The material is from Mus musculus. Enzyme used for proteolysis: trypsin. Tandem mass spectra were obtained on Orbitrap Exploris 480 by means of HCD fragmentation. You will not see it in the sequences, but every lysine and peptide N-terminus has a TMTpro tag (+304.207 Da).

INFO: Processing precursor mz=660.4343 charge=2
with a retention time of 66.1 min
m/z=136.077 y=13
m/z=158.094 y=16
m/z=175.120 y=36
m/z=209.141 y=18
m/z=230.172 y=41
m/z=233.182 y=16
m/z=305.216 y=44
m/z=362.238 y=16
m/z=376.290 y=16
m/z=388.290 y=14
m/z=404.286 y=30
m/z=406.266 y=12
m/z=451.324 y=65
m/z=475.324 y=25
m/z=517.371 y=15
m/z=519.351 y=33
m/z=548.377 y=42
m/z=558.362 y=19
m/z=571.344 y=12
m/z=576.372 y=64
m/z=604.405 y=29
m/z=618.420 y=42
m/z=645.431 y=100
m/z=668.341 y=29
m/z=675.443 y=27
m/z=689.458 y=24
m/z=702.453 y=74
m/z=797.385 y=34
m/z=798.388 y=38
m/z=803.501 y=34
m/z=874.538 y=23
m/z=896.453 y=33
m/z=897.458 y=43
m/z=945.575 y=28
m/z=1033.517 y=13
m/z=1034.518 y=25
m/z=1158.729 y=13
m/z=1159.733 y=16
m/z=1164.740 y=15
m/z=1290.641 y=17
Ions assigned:
mz,ion
645.431,y3
451.324,y1
305.216,whole tag
548.377,y2
803.501,y5
404.286,b1
604.405,b3
675.443,b4
376.290,a1
517.371,b2
Candidate: VLSAPPK
Estimated probability: 99%
Other candidates: n/a
Modified residues: only the fixed ones
Formula: C49[13C]14H108N10[15N]4O15
Theoretical neutral mass: 1318.8470 Da
Bond coverage: 6 of 6
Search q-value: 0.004
Protein match: RAS protein activator like-3 (Rasal3, Q8C2K5)
Position in protein: 93-99
Species: Mus musculus
Residues the ladder does not order: none
Likely co-fragmented peptide: GITINAAHVEYSTAAR, charge 3, m/z 660.03; its peaks: y1 175.120, b2 475.324, b3 576.372, y6 668.341, b4 689.458, y7 797.385, b6 874.538, y8 896.453, b7 945.575, y9 1033.517